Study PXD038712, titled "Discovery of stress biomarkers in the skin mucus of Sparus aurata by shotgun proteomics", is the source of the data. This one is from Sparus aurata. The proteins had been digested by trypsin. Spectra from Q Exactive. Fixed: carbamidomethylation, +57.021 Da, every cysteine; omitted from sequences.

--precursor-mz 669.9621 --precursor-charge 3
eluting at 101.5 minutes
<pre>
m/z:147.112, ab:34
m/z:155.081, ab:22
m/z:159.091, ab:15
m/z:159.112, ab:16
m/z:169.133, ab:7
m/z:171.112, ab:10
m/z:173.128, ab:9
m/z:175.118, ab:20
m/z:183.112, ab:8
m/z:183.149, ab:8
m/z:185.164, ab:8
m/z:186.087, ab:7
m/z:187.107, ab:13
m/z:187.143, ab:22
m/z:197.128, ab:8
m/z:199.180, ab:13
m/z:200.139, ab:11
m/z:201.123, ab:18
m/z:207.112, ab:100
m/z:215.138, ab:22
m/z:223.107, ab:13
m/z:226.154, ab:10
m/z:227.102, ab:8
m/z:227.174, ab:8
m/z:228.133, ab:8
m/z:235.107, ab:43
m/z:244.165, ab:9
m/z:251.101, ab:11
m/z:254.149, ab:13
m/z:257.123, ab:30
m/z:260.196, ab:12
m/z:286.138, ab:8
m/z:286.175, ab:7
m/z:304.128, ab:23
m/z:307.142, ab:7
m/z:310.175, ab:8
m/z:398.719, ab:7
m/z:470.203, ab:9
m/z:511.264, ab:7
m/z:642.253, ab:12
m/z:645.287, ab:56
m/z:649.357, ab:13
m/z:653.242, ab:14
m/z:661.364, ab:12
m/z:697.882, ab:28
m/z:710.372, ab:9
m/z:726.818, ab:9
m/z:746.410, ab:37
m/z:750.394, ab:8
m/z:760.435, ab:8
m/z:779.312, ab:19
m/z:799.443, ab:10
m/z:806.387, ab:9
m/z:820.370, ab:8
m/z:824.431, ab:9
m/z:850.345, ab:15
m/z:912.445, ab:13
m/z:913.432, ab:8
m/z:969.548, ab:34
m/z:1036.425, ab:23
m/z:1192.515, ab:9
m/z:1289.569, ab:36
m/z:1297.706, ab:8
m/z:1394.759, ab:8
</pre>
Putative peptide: AYFSSYPGVWAHGDYCK (near certain)
Mods: only the fixed ones | Molecular formula: C94H122N22O26S | Calculated monoisotopic mass: 2006.8621 Da | Bonds covered: 11 of 16 | Protein match: Acetoacetyl-CoA synthetase (AACS, A0A671VLG2) | Location: 514-530 | Organism: Sparus aurata
Peak annotations: 147.112 -> y1; 159.091 -> imm(W); 207.112 -> a2; 235.107 -> b2; 254.149 -> int(PGV); 307.142 -> y2; 470.203 -> y3; 511.264 -> int(PGVWA); 642.253 -> y5; 645.287 -> y11 2+; 726.818 -> y12 2+; 779.312 -> y6; 850.345 -> y7; 1036.425 -> y8; 1192.515 -> y10; 1289.569 -> y11